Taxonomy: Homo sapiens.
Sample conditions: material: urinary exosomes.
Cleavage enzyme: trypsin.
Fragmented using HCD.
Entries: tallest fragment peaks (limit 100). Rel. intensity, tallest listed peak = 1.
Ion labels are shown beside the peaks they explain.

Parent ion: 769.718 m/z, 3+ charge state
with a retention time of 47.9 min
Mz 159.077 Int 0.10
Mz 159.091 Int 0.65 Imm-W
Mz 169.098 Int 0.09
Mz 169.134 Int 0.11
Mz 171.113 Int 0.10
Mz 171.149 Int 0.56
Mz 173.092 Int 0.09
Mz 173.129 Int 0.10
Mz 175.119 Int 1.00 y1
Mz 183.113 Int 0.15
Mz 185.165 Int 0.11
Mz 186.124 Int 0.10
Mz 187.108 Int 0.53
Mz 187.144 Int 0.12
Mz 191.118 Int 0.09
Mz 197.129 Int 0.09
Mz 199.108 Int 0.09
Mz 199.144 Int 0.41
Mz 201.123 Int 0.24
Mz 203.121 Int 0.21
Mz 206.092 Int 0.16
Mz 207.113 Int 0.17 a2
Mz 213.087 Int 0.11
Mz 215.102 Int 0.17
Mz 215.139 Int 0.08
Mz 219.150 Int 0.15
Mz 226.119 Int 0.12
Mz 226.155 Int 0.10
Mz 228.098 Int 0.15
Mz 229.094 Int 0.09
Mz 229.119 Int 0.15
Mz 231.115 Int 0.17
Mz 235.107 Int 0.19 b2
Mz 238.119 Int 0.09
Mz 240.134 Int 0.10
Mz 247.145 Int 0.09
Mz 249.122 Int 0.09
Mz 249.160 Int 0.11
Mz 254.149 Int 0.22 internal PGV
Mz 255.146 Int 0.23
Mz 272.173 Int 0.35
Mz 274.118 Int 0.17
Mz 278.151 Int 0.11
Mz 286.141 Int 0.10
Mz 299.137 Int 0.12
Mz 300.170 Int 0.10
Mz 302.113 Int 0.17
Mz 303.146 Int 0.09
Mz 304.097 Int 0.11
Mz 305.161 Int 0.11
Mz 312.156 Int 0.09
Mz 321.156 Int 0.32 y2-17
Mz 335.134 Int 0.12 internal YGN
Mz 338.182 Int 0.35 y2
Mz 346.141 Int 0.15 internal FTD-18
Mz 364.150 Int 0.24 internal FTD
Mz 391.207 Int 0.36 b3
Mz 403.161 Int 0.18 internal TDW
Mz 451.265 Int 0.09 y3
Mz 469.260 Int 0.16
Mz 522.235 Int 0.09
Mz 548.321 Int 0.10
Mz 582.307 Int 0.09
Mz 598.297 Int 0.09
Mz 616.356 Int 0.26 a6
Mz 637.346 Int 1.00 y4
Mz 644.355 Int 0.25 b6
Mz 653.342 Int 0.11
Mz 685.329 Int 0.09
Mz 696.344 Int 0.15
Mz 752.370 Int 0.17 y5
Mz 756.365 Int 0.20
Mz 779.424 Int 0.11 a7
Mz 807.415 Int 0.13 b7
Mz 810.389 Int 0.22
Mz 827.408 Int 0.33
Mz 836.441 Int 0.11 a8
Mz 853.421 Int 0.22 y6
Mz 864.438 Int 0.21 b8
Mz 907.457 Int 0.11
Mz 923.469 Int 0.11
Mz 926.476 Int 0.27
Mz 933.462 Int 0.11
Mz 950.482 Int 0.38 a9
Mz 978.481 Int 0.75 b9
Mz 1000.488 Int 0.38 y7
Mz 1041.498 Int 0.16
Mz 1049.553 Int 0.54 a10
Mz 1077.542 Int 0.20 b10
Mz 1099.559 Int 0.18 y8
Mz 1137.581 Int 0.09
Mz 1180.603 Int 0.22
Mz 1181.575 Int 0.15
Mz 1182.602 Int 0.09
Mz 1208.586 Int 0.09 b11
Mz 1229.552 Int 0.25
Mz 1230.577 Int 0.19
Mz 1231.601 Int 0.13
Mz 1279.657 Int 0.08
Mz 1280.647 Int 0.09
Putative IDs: {"AYRPGVYGNVMVFTDWIYR": "confident, 99%"}
Modifications: none
Formula: C109H155N27O27S
Monoisotopic mass: 2306.1306 Da
Backbone bonds with an ion: 15 of 18
Protein match: Transmembrane protease serine 2 (TMPRSS2, O15393)